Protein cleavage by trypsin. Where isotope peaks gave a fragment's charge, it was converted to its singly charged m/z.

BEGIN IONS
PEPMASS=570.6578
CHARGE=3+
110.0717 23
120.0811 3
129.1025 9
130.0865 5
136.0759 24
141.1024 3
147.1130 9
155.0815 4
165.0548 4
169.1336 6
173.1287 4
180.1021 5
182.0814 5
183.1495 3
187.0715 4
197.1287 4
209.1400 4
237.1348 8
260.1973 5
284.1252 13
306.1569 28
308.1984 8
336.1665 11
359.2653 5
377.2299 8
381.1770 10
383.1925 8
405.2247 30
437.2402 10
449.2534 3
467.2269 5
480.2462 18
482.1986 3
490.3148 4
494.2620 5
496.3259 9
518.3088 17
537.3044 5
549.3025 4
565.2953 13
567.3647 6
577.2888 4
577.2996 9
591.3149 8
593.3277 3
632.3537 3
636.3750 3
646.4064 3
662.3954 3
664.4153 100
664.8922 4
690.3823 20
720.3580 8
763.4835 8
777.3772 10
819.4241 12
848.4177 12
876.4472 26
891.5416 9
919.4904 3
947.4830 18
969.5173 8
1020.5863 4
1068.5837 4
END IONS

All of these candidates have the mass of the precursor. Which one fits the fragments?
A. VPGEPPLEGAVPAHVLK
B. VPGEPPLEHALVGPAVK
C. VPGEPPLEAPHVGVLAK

Best fit: A
How many b and y ions match? 17 for A, 9 for B and 9 for C.

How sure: strong, 95%
Identified fragments:
147.1130 → y(1)
260.1973 → y(2)
359.2653 → y(3)
496.3259 → y(4)
567.3647 → y(5)
664.4153 → y(6)
763.4835 → y(7)
891.5416 → y(9)
1020.5863 → y(10)
197.1287 → b(2)
383.1925 → b(4)
480.2462 → b(5)
577.2996 → b(6)
690.3823 → b(7)
819.4241 → b(8)
876.4472 → b(9)
947.4830 → b(10)
129.1025 → y(1)-H2O
130.0865 → y(1)-NH3
169.1336 → a(2)
549.3025 → a(6)
919.4904 → a(10)
155.0815 → int. PG
187.0715 → int. GE
209.1400 → int. HV-CO
237.1348 → int. HV
284.1252 → int. PGE
306.1569 → int. PAH
308.1984 → int. PPL
381.1770 → int. PGEP
405.2247 → int. VPAH
437.2402 → int. EPPL
494.2620 → int. PPLEG
518.3088 → int. PAHVL
565.2953 → int. PPLEGA
591.3149 → int. PGEPPL
110.0717 → imm. H